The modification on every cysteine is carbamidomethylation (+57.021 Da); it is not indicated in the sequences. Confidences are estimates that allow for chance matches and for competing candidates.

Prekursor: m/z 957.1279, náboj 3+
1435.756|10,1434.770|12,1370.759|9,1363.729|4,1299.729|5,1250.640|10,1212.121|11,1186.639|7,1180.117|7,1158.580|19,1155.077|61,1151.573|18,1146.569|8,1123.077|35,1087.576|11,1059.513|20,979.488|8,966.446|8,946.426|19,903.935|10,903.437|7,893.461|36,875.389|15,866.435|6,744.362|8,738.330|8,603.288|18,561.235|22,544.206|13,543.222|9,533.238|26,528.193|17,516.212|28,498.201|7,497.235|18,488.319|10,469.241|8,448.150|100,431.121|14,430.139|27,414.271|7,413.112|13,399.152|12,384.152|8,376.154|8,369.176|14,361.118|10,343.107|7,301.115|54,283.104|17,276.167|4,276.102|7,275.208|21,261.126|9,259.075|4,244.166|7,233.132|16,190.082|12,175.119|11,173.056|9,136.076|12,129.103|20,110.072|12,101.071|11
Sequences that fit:
* DGQM[+15.9949]LPGEDEPLHALVTANTM[+15.9949]ENVKK (fairly high, 90%)
Calculated monoisotopic mass: 2868.3634 Da; Explained intensity: 64%; Bonds covered: 11 of 25
Annotation: 101.071 is imm Q, 110.072 is imm H, 129.103 is y_1-H2O, 173.056 is b_2, 233.132 is int(M[+15.9949]L-CO), 261.126 is int(M[+15.9949]L), 275.208 is y_2, 276.102 is int(QM[+15.9949]), 283.104 is b_3-H2O, 301.115 is b_3, 384.152 is b_4-CH4SO, 399.152 is int(PGED), 430.139 is b_4-H2O, 431.121 is b_4-NH3, 448.150 is b_4, 488.319 is y_4, 497.235 is b_5-CH4SO, 528.193 is int(PGEDE), 533.238 is a_5, 543.222 is b_5-H2O, 544.206 is b_5-NH3, 561.235 is b_5, 979.488 is y_8, 1087.576 is y_10-CH4SO, 1123.077 is y_21-CH4SO++, 1146.569 is y_21-NH3++, 1151.573 is y_10, 1155.077 is y_21++, 1186.639 is y_11-CH4SO, 1250.640 is y_11, 1299.729 is y_12-CH4SO, 1363.729 is y_12, 1370.759 is y_13-CH4SO, 1434.770 is y_13

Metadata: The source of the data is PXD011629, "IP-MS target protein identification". Conditions of this sample: material: SDS-PAGE gel band of immunoprecipitate; treatment: immunoprecipitation with monoclonal antibody; extract: antibody pull-down, in-gel digest. The peptides result from digestion with trypsin. Frag. method: HCD.